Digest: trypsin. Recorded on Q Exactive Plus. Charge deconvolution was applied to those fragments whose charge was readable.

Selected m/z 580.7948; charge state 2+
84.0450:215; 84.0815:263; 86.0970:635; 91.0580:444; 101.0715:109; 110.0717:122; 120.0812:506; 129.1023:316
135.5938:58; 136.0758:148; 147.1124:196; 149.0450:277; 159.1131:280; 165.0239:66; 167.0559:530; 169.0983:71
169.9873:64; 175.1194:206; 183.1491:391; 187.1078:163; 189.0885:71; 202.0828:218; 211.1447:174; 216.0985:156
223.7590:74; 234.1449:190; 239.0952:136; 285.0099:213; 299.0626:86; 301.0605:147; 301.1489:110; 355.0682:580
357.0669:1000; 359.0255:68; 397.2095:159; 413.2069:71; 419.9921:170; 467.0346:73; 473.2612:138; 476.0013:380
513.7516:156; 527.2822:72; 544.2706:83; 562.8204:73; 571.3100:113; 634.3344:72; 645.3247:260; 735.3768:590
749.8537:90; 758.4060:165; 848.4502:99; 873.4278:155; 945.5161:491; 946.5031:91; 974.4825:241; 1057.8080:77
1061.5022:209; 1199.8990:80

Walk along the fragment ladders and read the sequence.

The precursor, m/z 580.7948 with charge state 2+, has neutral mass 1159.575 Da.

The y ions, taken from the C-terminus, build up from water plus a proton (19.018):
y1 147.1124: +128.0946 = K
y2 234.1449: +87.0325 = S
y3 397.2095: +163.0646 = Y
y4 544.2706: +147.0611 = F
y5 645.3247: +101.0541 = T
y6 758.4060: +113.0813 = L/I
y7 873.4278: +115.0218 = D
y8 974.4825: +101.0547 = T
y9 1061.5022: +87.0197 = S
From the last y ion to the intact peptide (MH+): 99.08 = V

Matched peptide: VSTDLTFYSK. Calculated mass: 1159.576 Da. The masses do not tell L from I, so that choice is not read from the ladders.

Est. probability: 99%
Peaks accounted for: 86.10 -> imm. L/I | 120.08 -> imm. F | 129.10 -> y1-H2O | 159.11 -> a2 | 84.08 -> imm. K-NH3 | 645.32 -> y5 | 974.48 -> y8 | 1061.50 -> y9 | 147.11 -> y1 | 234.14 -> y2 | 758.41 -> y6 | 187.11 -> b2 | 397.21 -> y3 | 873.43 -> y7 | 136.08 -> imm. Y | 544.27 -> y4 | 169.10 -> b2-H2O